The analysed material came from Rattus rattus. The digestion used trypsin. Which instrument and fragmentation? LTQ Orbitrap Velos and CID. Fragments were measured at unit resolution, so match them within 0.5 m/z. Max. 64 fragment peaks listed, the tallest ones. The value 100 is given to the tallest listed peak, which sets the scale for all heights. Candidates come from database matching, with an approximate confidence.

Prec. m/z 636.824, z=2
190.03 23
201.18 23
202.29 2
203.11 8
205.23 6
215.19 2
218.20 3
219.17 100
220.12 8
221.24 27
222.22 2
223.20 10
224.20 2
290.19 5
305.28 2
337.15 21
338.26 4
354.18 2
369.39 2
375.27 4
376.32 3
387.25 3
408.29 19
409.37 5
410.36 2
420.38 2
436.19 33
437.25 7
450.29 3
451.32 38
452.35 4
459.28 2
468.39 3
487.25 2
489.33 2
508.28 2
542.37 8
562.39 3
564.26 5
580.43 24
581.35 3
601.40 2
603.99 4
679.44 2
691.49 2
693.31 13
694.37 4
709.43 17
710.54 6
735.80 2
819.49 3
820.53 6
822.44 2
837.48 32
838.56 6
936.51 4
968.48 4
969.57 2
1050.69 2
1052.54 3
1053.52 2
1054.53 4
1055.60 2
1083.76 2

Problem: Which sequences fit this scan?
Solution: [Acetyl]-M[Oxidation]FVQEEK[iTRAQ8plex]
Reliability: confident, 99%

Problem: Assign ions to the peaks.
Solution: {"y1": 451.32, "y2": 580.43, "y3": 709.43, "y4": 837.48, "y5": 936.51, "y6": 1083.76, "y6^2+": 542.37, "b1": 190.03, "b2": 337.15, "b3": 436.19, "b4": 564.26, "b5": 693.31, "b6": 822.44, "y2-H2O": 562.39, "y4-H2O": 819.49, "y4-NH3": 820.53, "a3": 408.29, "b3 isotope": 437.25, "y1 isotope": 452.35, "y2 isotope": 581.35, "b5 isotope": 694.37, "y3 isotope": 710.54, "y4 isotope": 838.56}

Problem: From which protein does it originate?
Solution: Ubiquitin-associated domain-containing protein 1 (Ubac1, Q5XIR9, Rattus norvegicus), residues 1 to 7; number of other genes with the same peptide: 1.

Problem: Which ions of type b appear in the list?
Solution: b1, b2, b3, b4, b5 and b6.

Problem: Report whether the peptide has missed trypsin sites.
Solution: It has none.

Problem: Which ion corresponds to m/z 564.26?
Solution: At m/z 564.26 the ion is b4, which denotes the first 4 residues (MFVQ), charge 1+.